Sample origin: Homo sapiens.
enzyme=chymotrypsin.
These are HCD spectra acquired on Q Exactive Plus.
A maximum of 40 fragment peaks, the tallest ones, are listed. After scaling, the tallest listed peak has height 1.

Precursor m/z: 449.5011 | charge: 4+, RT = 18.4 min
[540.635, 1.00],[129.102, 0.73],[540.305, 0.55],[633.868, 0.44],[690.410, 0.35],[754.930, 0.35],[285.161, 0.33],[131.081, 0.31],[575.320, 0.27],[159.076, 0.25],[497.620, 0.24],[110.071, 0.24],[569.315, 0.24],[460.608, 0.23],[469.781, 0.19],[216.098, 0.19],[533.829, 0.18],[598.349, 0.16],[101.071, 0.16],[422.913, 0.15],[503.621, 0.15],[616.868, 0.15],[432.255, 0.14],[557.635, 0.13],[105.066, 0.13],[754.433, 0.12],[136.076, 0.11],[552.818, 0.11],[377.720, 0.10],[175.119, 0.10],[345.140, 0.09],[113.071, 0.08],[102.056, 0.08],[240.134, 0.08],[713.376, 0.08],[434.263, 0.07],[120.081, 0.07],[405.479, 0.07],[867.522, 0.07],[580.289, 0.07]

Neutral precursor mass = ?
By the relation M = (m/z − 1.00728) × 4, M is 1793.975 Da.

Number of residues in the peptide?
16 residues long.

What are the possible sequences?
ASQELAEKALGKHKER
Reliability: 99%

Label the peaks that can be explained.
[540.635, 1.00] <none>,[129.102, 0.73] <none>,[540.305, 0.55] <none>,[633.868, 0.44] <y11++>,[690.410, 0.35] <y12++>,[754.930, 0.35] <y13++>,[285.161, 0.33] <y4++>,[131.081, 0.31] <a2>,[575.320, 0.27] <y15+++>,[159.076, 0.25] <b2>,[497.620, 0.24] <none>,[110.071, 0.24] <imm. H>,[569.315, 0.24] <y4>,[460.608, 0.23] <y12+++>,[469.781, 0.19] <y8++>,[216.098, 0.19] <internal SQ>,[533.829, 0.18] <y9++>,[598.349, 0.16] <y10++>,[101.071, 0.16] <imm. Q>,[422.913, 0.15] <y11+++>,[503.621, 0.15] <y13+++>,[616.868, 0.15] <none>,[432.255, 0.14] <y3>,[557.635, 0.13] <none>,[105.066, 0.13] <none>,[754.433, 0.12] <y6>,[136.076, 0.11] <none>,[552.818, 0.11] <none>,[377.720, 0.10] <y6++>,[175.119, 0.10] <y1>,[345.140, 0.09] <internal SQE>,[113.071, 0.08] <none>,[102.056, 0.08] <imm. E>,[240.134, 0.08] <none>,[713.376, 0.08] <none>,[434.263, 0.07] <y7++>,[120.081, 0.07] <none>,[405.479, 0.07] <none>,[867.522, 0.07] <y7>,[580.289, 0.07] <none>

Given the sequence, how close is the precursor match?
Since the calculated m/z is 449.5010, the error works out to +0.3 ppm.

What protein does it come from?
Heterogeneous nuclear ribonucleoprotein F (HNRNPF, P52597), residues 160 to 175.

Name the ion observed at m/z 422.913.
That peak, m/z 422.913, is y11+++: the last 11 residues (AEKALGKHKER), charge 3+.

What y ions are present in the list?
y1, y3, y4, y6, y7, y8, y9, y10, y11, y12, y13 and y15.